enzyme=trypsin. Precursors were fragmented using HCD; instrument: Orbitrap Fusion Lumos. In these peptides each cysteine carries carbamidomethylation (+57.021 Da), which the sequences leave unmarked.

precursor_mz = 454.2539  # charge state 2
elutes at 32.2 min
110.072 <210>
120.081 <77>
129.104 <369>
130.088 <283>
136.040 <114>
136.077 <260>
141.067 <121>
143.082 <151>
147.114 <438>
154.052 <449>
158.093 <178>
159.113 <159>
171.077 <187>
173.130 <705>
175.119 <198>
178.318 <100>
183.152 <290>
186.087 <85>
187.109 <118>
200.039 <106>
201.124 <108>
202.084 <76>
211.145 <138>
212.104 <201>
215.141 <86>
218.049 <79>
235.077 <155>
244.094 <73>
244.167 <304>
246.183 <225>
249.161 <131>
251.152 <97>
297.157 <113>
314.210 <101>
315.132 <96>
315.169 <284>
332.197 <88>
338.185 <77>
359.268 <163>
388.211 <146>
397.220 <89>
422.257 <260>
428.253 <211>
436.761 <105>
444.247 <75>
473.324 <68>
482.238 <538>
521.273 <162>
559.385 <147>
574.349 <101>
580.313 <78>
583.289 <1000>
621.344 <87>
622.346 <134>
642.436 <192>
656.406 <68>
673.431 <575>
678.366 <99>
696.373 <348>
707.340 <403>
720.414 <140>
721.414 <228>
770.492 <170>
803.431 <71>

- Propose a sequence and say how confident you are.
  SM[Oxidation]NSILVK
Probability: 0.99

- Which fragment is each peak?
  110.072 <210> ?
120.081 <77> ?
129.104 <369> y1-H2O
130.088 <283> y1-NH3
136.040 <114> ?
136.077 <260> ?
141.067 <121> ?
143.082 <151> ?
147.114 <438> y1
154.052 <449> ?
158.093 <178> ?
159.113 <159> ?
171.077 <187> b2-CH4SO
173.130 <705> ?
175.119 <198> ?
178.318 <100> ?
183.152 <290> ?
186.087 <85> ?
187.109 <118> ?
200.039 <106> ?
201.124 <108> ?
202.084 <76> ?
211.145 <138> ?
212.104 <201> ?
215.141 <86> ?
218.049 <79> ?
235.077 <155> b2
244.094 <73> ?
244.167 <304> ?
246.183 <225> y2
249.161 <131> ?
251.152 <97> ?
297.157 <113> ?
314.210 <101> ?
315.132 <96> ?
315.169 <284> ?
332.197 <88> ?
338.185 <77> ?
359.268 <163> y3
388.211 <146> ?
397.220 <89> ?
422.257 <260> parent-CH4SO++
428.253 <211> ?
436.761 <105> ?
444.247 <75> ?
473.324 <68> ?
482.238 <538> ?
521.273 <162> ?
559.385 <147> y5
574.349 <101> ?
580.313 <78> ?
583.289 <1000> ?
621.344 <87> ?
622.346 <134> ?
642.436 <192> ?
656.406 <68> y6-NH3
673.431 <575> y6
678.366 <99> ?
696.373 <348> ?
707.340 <403> ?
720.414 <140> ?
721.414 <228> ?
770.492 <170> ?
803.431 <71> y7-NH3

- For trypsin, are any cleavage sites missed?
  Zero missed sites.

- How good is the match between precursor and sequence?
  A theoretical m/z of 454.2495 puts the error at +9.7 ppm.